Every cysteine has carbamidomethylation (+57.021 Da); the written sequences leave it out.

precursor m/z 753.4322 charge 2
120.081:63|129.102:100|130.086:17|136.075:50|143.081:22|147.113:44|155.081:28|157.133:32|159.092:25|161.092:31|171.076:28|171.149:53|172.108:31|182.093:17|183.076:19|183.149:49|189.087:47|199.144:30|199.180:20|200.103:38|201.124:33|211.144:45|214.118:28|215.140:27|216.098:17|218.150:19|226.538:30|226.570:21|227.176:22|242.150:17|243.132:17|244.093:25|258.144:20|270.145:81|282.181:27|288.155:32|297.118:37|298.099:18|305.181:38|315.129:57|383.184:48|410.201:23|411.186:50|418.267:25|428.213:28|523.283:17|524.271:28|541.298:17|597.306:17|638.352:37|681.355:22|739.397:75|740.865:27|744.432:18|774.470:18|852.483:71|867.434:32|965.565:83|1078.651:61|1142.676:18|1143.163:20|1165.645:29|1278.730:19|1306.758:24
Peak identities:
- 129.102: y1-18
- 965.565: y9
- 739.397: y7
- 852.483: y8
- 1078.651: y10
- 315.129: b3
- 136.075: Imm-Y
- 411.186: b4-17
- 147.113: y1
- 305.181: y3
- 200.103: b2
- 297.118: b3-18
- 638.352: y6
- 201.124: y2-17
- 288.155: y3-17
- 172.108: a2
- 524.271: b5-17
- 428.213: b4
- 215.140: internal IT
- 418.267: y4
- 1306.758: y12
- 410.201: b4-18
- 227.176: internal IL
- 199.180: internal IL-28
- 218.150: y2
- 183.076: b2-17
- 744.432: prec-18^2
- 182.093: b2-18
- 541.298: b5
- 523.283: b5-18
- 130.086: y1-17
Shortlist:
#1 QADILLITGYLSAK (0.99)
Precursor error: -0.2 ppm
Intensity explained: 54%
Cleavages seen: 11 of 13
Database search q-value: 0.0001
From protein: NADH:ubiquinone oxidoreductase 20 kD subunit family protein (Ferpe_2013, H9UEW7)
Protein positions: 59-72
Observed mass: 1504.850 Da

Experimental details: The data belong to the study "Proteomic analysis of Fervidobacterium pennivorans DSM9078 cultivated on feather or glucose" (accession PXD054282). The biological source of the sample is Fervidobacterium pennivorans DSM 9078. Recorded for this sample: strain: DSM 9078; genome: CP003260. Digested with trypsin. These spectra were measured on Orbitrap Exploris 480.